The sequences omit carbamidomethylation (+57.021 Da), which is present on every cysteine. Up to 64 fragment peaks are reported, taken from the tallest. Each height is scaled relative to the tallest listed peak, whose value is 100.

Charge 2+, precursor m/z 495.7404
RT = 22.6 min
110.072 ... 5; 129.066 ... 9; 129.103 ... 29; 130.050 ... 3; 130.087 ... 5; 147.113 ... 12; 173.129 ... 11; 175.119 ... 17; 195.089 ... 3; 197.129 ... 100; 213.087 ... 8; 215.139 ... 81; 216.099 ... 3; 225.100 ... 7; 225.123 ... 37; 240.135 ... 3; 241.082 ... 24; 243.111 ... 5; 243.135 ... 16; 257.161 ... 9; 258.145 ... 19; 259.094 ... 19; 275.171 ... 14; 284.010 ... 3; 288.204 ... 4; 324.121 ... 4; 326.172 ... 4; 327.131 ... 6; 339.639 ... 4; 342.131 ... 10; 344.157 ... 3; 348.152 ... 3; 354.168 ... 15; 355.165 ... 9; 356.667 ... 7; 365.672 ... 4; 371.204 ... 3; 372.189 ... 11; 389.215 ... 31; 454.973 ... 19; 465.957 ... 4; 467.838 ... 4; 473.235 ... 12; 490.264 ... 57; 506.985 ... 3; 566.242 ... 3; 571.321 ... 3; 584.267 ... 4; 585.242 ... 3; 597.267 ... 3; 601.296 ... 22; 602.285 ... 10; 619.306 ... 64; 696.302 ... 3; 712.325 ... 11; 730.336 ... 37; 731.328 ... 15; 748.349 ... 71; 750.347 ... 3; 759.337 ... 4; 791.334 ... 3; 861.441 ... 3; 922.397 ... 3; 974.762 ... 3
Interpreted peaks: y1 147.113; y2 275.171; y3 389.215; y4 490.264; y5 619.306; y6 748.349; y7 861.441; b2 243.135; y1-H2O 129.103; y1-NH3 130.087; y2-H2O 257.161; y2-NH3 258.145; y3-H2O 371.204; y3-NH3 372.189; y4-NH3 473.235; y5-H2O 601.296; y5-NH3 602.285; y6-H2O 730.336; y6-NH3 731.328; y6-H2O^2+ 365.672; b2-H2O 225.123; b3-H2O 354.168; a2 215.139; int. TN 216.099; int. EE-H2O 241.082; int. NQ 243.111; int. EE 259.094; int. TNQ 344.157
Ranked matches:
- ELEETNQK [very strong, 99%]
Modified residues: none
Precursor error: -0.3 ppm
Protein match: Cerebellar degeneration-related protein 2 (CDR2, Q01850)
Protein positions: 93-100
Taxon: Homo sapiens
Order not fixed by the main ion series: none

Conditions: The biological material was derived from Homo sapiens. Cleavage enzyme: trypsin. Acquired with HCD fragmentation.